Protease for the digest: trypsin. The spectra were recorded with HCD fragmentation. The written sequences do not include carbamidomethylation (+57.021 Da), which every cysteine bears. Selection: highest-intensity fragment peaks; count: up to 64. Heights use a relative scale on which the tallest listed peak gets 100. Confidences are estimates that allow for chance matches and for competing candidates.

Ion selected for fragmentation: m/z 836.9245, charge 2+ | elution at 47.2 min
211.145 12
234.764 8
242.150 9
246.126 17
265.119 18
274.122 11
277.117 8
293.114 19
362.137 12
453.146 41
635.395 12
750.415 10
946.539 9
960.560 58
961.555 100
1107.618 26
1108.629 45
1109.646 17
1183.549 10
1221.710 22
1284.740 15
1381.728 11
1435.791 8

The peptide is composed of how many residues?
13 amino acid residues.

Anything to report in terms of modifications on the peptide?
None.

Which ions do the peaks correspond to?
a2	265.119
b2	293.114
b3	453.146
y5	635.395
y6	750.415
y8	960.560
y9	1107.618

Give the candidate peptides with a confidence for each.
YECLFPIDLSFLR 99%

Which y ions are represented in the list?
y5, y6, y8 and y9.

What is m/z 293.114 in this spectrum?
The peak at m/z 293.114 belongs to b2, i.e. the first 2 residues (YE), charge 1+.